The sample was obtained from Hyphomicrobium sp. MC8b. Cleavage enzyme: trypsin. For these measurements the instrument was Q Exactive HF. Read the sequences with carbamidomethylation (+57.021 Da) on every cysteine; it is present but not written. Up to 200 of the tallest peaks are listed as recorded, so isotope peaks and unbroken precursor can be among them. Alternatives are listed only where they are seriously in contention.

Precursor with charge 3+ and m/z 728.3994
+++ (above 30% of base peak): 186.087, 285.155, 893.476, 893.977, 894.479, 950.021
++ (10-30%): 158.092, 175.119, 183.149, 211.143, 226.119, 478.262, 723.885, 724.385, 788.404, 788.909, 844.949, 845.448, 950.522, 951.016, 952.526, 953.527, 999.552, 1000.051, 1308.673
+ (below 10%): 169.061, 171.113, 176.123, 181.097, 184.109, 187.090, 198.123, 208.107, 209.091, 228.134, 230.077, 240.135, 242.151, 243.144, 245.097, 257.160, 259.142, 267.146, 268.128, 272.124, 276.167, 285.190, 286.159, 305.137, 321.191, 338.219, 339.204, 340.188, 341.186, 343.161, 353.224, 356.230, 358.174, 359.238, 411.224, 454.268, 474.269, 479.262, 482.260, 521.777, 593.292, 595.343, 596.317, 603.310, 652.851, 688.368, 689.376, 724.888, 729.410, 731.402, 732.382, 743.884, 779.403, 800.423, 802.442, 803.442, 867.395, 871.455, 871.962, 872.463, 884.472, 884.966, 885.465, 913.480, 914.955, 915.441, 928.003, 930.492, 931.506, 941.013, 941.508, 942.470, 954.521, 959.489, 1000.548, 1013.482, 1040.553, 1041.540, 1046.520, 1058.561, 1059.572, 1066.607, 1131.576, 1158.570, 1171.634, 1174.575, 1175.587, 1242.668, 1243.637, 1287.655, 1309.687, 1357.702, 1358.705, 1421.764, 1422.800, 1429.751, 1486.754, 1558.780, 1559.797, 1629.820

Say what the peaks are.
158.092 a2
169.061 b2-NH3
171.113 internal AV
175.119 y1
176.123 y1 13C
183.149 internal LP-CO
186.087 b2
187.090 b2 13C
211.143 internal LP
228.134 internal NL
242.151 internal IQ
257.160 a3
259.142 y2-NH3
267.146 b3-H2O
268.128 b3-NH3
272.124 internal EAA
276.167 y2
285.155 b3
286.159 b3 13C
340.188 internal PIE
411.224 internal PIEA
478.262 y4
479.262 y4 13C
482.260 internal PIEAA
593.292 y5
595.343 internal PIEAAI
652.851 y11²⁺
688.368 y12²⁺
723.885 y13²⁺
724.385 y13²⁺ 13C
724.888 y13²⁺ 13C2
779.403 y14-H2O²⁺
788.404 y14²⁺
788.909 y14²⁺ 13C
844.949 y15²⁺
845.448 y15²⁺ 13C
884.472 y16-H2O²⁺
884.966 y16-H2O²⁺ 13C
885.465 y16-H2O²⁺ 13C2
893.476 y16²⁺
893.977 y16²⁺ 13C
894.479 y16²⁺ 13C2
941.013 y17-H2O²⁺
941.508 y17-H2O²⁺ 13C
950.021 y17²⁺
950.522 y17²⁺ 13C
951.016 y17²⁺ 13C2
959.489 y8-NH3
999.552 y18²⁺
1000.051 y18²⁺ 13C
1000.548 y18²⁺ 13C2
1046.520 y9-NH3
1174.575 y10-NH3
1175.587 y10-NH3 13C
1287.655 y11-NH3
1358.705 y12-NH3
1429.751 y13-NH3
1558.780 y14-NH3
1559.797 y14-NH3 13C

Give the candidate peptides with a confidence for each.
NAVLPIEAAIQSNLRDTTTR [confident]

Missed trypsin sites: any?
Yes, 1: after R15.